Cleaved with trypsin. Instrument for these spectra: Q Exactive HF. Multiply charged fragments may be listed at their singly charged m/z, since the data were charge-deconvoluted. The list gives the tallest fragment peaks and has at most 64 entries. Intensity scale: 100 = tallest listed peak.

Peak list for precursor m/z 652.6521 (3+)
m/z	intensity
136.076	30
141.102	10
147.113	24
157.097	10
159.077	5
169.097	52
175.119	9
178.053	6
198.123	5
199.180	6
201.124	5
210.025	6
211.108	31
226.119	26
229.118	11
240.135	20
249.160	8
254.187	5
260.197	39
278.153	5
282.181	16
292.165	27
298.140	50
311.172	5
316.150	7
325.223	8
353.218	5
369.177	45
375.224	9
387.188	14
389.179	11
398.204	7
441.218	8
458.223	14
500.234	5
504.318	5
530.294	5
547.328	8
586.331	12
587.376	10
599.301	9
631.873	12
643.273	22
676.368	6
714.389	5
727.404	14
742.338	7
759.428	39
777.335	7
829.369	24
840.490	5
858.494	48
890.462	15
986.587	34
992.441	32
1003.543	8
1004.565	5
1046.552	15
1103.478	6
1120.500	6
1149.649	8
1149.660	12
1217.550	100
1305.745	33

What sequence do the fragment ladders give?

With m/z 652.6521 and charge 3+, the precursor has a neutral mass of 1954.934 Da.

For the y series, read from the C-terminus and start from water plus a proton (19.018):
y1 147.113: +128.095 = K
y2 278.153: +131.040 = M
y3 441.218: +163.065 = Y
y5 643.273: +202.055 = a gap (could be D + S, in either order)
y6 742.338: +99.065 = V
y7 829.369: +87.031 = S
y8 992.441: +163.072 = Y
y9 1120.500: +128.059 = Q
y10 1217.550: +97.050 = P
MH+ minus the last y ion: 738.39 = a gap that this step does not resolve

b-ion series, N-terminus onward, starting at 1.007 (a proton):
b2 229.118: +228.111 = a gap (could be D + L/I, or E + V, or M + P, in either order)
b3 316.150: +87.032 = S
b4 387.188: +71.038 = A
b5 458.223: +71.035 = A

Given the precursor mass, the b ion at 458.223 and the y ion at 1217.550 break bonds that are 281.18 apart: a gap that this step does not resolve

So far the sequence reads [gap 228.111]SAA[gap 281.18]PQYSV[gap 202.055]YMK, with masses in place of the unread parts.

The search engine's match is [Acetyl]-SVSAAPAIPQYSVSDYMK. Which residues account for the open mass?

[Acetyl]-SV accounts for the 228.111 gap (calc. 228.111).
PAI accounts for the 281.18 gap (calc. 281.174).
SD accounts for the 202.055 gap (calc. 202.059).
The whole peptide comes to 1954.935 Da, against 1954.934 measured.

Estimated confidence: 99%
Annotated peaks: y1 +K (147.11), y2 +M (278.15), y3 +Y (441.22), y5 +SD (643.27), y6 +V (742.34), y7 +S (829.37), y8 +Y (992.44), y9 +Q (1120.50), y10 +P (1217.55), b2 +[Acetyl]-SV (229.12), b3 +S (316.15), b4 +A (387.19), b5 +A (458.22), y9-NH3 (1103.48), b2-H2O (211.11), b3-H2O (298.14), b4-H2O (369.18), a2 (201.12), int(AP-CO) (141.10), int(SA) (159.08), int(AP) (169.10), int(PQ-CO) (198.12), int(PQ) (226.12), int(AAP) (240.14), int(PAI) (282.18), int(AAPA) (311.17), int(APAI) (353.22), int(PQY) (389.18), imm. Y (136.08)